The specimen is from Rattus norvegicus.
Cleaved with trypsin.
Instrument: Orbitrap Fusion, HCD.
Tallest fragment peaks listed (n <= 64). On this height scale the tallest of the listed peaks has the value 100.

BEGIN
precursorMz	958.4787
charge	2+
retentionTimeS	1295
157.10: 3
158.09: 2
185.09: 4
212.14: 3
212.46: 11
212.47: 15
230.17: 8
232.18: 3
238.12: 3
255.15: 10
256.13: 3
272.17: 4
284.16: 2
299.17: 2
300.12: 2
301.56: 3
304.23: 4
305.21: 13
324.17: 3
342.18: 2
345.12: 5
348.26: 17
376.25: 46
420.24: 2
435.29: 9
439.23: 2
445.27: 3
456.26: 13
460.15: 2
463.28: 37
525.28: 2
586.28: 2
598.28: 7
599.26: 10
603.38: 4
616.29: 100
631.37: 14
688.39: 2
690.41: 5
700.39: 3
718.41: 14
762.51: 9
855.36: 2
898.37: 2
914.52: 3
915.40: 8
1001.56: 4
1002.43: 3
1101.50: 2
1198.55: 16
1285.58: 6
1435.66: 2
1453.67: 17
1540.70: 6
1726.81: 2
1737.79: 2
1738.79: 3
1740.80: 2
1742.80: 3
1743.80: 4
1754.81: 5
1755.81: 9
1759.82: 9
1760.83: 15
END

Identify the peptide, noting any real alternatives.
1. (tmtpro)-ASPASPVSPSDC(cam)PSPR [99%]

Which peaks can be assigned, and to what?
157.10 = internal SP-28, 158.09 = y1-17, 185.09 = internal SP, 238.12 = internal SPA-18, 255.15 = y2-17, 256.13 = internal SPA, 272.17 = y2, 284.16 = internal SPV, 300.12 = internal PSD, 305.21 = cleaved tag, 342.18 = y3-17, 345.12 = internal C(cam)PS, 348.26 = a1, 376.25 = b1, 435.29 = a2, 439.23 = y4-17, 445.27 = b2-18, 456.26 = y4, 460.15 = internal PSDC(cam), 463.28 = b2, 598.28 = y5-18, 599.26 = y5-17, 603.38 = a4, 616.29 = y5, 631.37 = b4, 690.41 = a5, 700.39 = b5-18, 718.41 = b5, 898.37 = y8-17, 914.52 = b7, 915.40 = y8, 1001.56 = b8, 1002.43 = y9, 1101.50 = y10, 1198.55 = y11, 1285.58 = y12, 1435.66 = y14-18, 1453.67 = y14, 1540.70 = y15

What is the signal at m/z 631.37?
The peak at m/z 631.37 is b4: the first 4 residues (ASPA), charge 1+.